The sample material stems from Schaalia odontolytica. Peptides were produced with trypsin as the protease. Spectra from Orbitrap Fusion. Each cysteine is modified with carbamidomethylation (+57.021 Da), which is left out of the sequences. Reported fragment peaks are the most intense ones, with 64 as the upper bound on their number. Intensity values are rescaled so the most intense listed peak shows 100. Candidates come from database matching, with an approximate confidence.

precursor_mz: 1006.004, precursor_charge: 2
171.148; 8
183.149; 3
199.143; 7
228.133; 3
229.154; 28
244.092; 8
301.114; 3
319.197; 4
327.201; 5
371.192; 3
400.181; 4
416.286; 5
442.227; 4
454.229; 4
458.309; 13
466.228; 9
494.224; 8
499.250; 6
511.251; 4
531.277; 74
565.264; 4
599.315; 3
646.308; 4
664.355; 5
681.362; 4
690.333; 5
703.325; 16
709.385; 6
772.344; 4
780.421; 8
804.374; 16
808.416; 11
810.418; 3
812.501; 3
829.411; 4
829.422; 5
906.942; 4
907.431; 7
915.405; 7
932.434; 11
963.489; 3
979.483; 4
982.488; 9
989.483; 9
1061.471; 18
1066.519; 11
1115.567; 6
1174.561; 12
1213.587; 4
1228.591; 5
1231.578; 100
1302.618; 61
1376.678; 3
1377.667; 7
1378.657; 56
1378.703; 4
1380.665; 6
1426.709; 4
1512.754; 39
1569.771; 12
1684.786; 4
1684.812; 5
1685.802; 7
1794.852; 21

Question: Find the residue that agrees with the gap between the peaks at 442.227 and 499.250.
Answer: The gap is 57.023, which matches glycine (G), residue mass 57.021.

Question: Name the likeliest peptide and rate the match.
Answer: VVQDGPIAGLEQTGDPDATK, probability 0.99

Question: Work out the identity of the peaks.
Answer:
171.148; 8 a2
183.149; 3 ?
199.143; 7 b2
228.133; 3 VQ internal
229.154; 28 ?
244.092; 8 QD internal
301.114; 3 QDG internal
319.197; 4 y3
327.201; 5 b3
371.192; 3 LEQ internal
400.181; 4 VQDG internal
416.286; 5 ?
442.227; 4 b4
454.229; 4 ?
458.309; 13 ?
466.228; 9 ?
494.224; 8 ?
499.250; 6 b5
511.251; 4 ?
531.277; 74 y5
565.264; 4 ?
599.315; 3 ?
646.308; 4 y6
664.355; 5 ?
681.362; 4 ?
690.333; 5 ?
703.325; 16 y7
709.385; 6 b7
772.344; 4 ?
780.421; 8 b8
804.374; 16 y8
808.416; 11 ?
810.418; 3 ?
812.501; 3 ?
829.411; 4 ?
829.422; 5 ?
906.942; 4 y18^2+
907.431; 7 ?
915.405; 7 y9-NH3
932.434; 11 y9
963.489; 3 ?
979.483; 4 ?
982.488; 9 ?
989.483; 9 ?
1061.471; 18 y10
1066.519; 11 ?
1115.567; 6 ?
1174.561; 12 y11
1213.587; 4 ?
1228.591; 5 ?
1231.578; 100 y12
1302.618; 61 y13
1376.678; 3 ?
1377.667; 7 ?
1378.657; 56 ?
1378.703; 4 ?
1380.665; 6 ?
1426.709; 4 ?
1512.754; 39 y15
1569.771; 12 y16
1684.786; 4 ?
1684.812; 5 y17
1685.802; 7 y17 iso1
1794.852; 21 y18-H2O

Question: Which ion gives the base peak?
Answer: You are looking at y12 at m/z 1231.578, which corresponds to the last 12 residues (GLEQTGDPDATK), charge 1+.